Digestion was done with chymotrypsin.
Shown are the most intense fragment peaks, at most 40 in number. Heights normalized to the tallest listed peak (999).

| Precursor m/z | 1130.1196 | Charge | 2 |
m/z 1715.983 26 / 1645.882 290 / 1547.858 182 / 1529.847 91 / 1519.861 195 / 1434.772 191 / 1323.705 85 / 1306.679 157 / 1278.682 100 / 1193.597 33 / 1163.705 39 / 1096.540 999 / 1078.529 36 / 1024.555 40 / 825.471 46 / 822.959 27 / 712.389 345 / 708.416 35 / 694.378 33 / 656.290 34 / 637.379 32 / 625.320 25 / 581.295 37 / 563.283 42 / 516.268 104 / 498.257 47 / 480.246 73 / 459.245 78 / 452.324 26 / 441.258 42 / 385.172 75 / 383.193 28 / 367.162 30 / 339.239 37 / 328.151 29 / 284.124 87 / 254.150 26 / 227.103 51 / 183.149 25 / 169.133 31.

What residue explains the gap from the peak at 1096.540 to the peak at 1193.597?
Observed difference: 97.057. Matching residue: proline (P). Residue mass: 97.053.

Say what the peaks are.
1096.540 (b11), 712.389 (y7), 1519.861 (a15), 1434.772 (b14), 1547.858 (b15), 1306.679 (b13), 516.268 (y5), 1278.682 (a13), 1529.847 (b15-H2O), 284.124 (GPE internal), 459.245 (y4), 385.172 (GPET internal), 480.246 (PVGPE internal), 227.103 (PE internal), 498.257 (y5-H2O), 825.471 (y8), 441.258 (b4), 1163.705 (y11), 339.239 (PIK internal), 581.295 (PVGPET internal), 1078.529 (b11-H2O), 708.416 (b7), 1193.597 (b12), 694.378 (y7-H2O), 637.379 (b6), 328.151 (PET internal), 383.193 (PVAD internal), 822.959 (b16^2), 254.150 (PVG internal), 452.324 (PIKI internal)

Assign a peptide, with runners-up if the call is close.
* VRGQPVADTGDPIKIPVGPETL, 99%

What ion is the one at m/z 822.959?
m/z 822.959 is identified as b16^2, representing the first 16 residues (VRGQPVADTGDPIKIP), charge 2+.

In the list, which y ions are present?
y4, y5, y7, y8 and y11.

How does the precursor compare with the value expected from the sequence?
From the calculated m/z, 1130.1208, an error of -1.1 ppm follows.

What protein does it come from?
ATP synthase subunit beta, mitochondrial (atp-2, P46561), residues 129 to 150.